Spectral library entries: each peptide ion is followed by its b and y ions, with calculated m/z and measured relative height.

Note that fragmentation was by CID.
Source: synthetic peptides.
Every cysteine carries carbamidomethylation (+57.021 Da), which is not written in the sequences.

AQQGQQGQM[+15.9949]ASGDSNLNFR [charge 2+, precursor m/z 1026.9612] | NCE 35
322.1874 | 52 <y2>
328.1616 | 24 <b3>
385.1830 | 13 <b4>
436.2303 | 153 <y3>
513.2416 | 47 <b5>
549.3143 | 119 <y4>
614.2748 | 1 <y11++>
641.3002 | 89 <b6>
663.3573 | 130 <y5>
678.3041 | 5 <y12++>
698.3217 | 28 <b7>
706.8148 | 7 <y13++>
750.3893 | 375 <y6>
770.8441 | 6 <y14++>
826.3802 | 77 <b8>
834.8734 | 27 <y15++>
863.3841 | 107 <y16++>
865.4163 | 89 <y7>
922.4377 | 340 <y8>
927.4134 | 330 <y17++>
973.4156 | 86 <b9>
991.4427 | 51 <y18++>
1009.4697 | 999 <y9>
1044.4528 | 66 <b10>
1080.5068 | 308 <y10>
1131.4847 | 110 <b11>
1188.5062 | 21 <b12>
1227.5422 | 255 <y11>
1303.5332 | 177 <b13>
1355.6008 | 51 <y12>
1390.5652 | 38 <b14>
1412.6223 | 399 <y13>
1504.6082 | 55 <b15>
1540.6809 | 146 <y14>
1617.6921 | 94 <b16>
1668.7395 | 19 <y15>
1725.7609 | 98 <y16>
1731.7351 | 52 <b17>
1853.8195 | 10 <y17>
1878.8035 | 56 <b18>

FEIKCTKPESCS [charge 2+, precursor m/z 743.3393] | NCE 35
266.0805 | 34 <y2>
277.1183 | 357 <b2>
353.1125 | 93 <y3>
354.1551 | 15 <y6++>
390.1915 | 178 <b6++>
390.2024 | 178 <b3>
454.2390 | 9 <b7++>
482.1552 | 17 <y4>
484.6942 | 6 <y8++>
518.2973 | 118 <b4>
548.7417 | 244 <y9++>
567.2866 | 37 <b9++>
579.2079 | 999 <y5>
605.2838 | 998 <y10++>
610.8026 | 36 <b10++>
669.8051 | 31 <y11++>
678.3279 | 207 <b5>
690.8179 | 251 <b11++>
707.3029 | 216 <y6>
779.3756 | 227 <b6>
808.3505 | 255 <y7>
907.4706 | 478 <b7>
968.3812 | 878 <y8>
1004.5234 | 18 <b8>
1096.4762 | 290 <y9>
1133.5659 | 134 <b9>
1209.5602 | 105 <y10>
1220.5980 | 66 <b10>
1338.6028 | 3 <y11>
1380.6287 | 2 <b11>

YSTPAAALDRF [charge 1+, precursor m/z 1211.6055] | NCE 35
352.1503 | 7 <b3>
437.2143 | 57 <y3>
449.2031 | 5 <b4>
520.2402 | 17 <b5>
550.2984 | 52 <y4>
591.2773 | 5 <b6>
621.3355 | 100 <y5>
662.3144 | 36 <b7>
692.3726 | 129 <y6>
763.4097 | 27 <y7>
775.3985 | 34 <b8>
860.4625 | 519 <y8>
890.4254 | 54 <b9>
961.5101 | 194 <y9>
1046.5265 | 999 <b10>
1048.5422 | 110 <y10>